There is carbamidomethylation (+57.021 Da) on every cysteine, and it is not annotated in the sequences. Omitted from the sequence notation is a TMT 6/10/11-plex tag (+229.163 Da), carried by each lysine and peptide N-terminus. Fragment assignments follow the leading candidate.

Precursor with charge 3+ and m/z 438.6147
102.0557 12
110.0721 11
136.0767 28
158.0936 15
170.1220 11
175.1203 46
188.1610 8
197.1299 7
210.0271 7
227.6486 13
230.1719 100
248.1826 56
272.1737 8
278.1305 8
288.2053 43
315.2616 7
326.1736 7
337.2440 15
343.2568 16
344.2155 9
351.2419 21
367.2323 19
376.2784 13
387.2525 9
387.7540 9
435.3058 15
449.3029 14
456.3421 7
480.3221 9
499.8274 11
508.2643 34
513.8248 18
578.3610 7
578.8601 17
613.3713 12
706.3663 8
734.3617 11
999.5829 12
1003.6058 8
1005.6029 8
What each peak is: 230.1719 (tag ion) | 175.1203 (y1) | 288.2053 (y2) | 351.2419 (b2++) | 513.8248 (b5++) | 158.0936 (y1-NH3) | 449.3029 (b4++) | 613.3713 (y5) | 102.0557 (immonium E) | 344.2155 (b1) | 326.1736 (internal PVE)
Assignment: NKPVELR, confident
Modifications: only the fixed ones
Molecular formula: C53[13C]8H106N14[15N]2O15
Calculated mass: 1312.8233 Da
Explained intensity: 43%
Backbone bonds with an ion: 5 of 6
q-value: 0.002
Protein: Netrin receptor UNC5B (UNC5B, Q8IZJ1)
Position in protein: 62-68
Taxon: Homo sapiens
Residues whose order the peaks leave open: P3-V4

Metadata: Species listed for the study: Homo sapiens and Rattus norvegicus. Digest: trypsin. The measurements used Orbitrap Fusion Lumos as the mass spectrometer and HCD for fragmentation.